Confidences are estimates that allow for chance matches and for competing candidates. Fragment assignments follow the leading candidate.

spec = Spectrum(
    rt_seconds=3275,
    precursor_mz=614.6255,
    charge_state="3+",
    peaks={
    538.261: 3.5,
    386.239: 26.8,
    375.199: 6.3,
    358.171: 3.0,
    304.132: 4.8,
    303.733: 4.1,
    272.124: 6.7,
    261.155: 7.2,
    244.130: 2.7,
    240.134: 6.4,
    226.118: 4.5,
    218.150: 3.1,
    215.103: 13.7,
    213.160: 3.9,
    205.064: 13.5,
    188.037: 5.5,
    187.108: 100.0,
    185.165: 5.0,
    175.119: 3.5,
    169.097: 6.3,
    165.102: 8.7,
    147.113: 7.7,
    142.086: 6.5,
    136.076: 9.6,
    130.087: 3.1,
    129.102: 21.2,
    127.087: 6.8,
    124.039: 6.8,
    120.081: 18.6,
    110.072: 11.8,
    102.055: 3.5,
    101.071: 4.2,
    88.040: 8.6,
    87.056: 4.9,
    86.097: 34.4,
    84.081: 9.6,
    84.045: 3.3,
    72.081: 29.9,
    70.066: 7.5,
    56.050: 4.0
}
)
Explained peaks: 147.113 y1, 261.155 y2, 375.199 y3, 538.261 y4, 215.103 b2, 272.124 b3, 129.102 y1-H2O, 130.087 y1-NH3, 358.171 y3-NH3, 88.040 a1, 187.108 a2, 244.130 a3, 205.064 internal GM(+15.99), 304.132 internal VGM(+15.99), 72.081 immonium V, 84.045 immonium Q-NH3, 84.081 immonium K-NH3, 86.097 immonium L/I, 87.056 immonium N, 101.071 immonium Q, 110.072 immonium H, 120.081 immonium F, 136.076 immonium Y
Putative IDs: {"DVGM(+15.99)VFQHFNLYNNK": "90%"}
Chemical formula: C83H120N22O24S; Calculated mass: 1840.8567 Da; Error: -1.1 ppm; Share of listed intensity explained: 74%; Cleavages seen: 6 of 14; Taxon: Fructobacillus tropaeoli; Measured neutral mass: 1840.855 Da; Residues whose order the peaks leave open: D1-V2, M4-L11

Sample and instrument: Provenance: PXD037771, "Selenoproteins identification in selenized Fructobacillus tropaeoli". The origin of the sample is Fructobacillus tropaeoli. The sample: strain: CRL 2034; material: cell-free extract; medium: MRSf; time: 24 h growth; extract: size-exclusion chromatography selenium peak fraction, trypsin digest. The enzyme used for digestion was trypsin. The mass spectrometer used was Q Exactive HF, with HCD as the fragmentation method.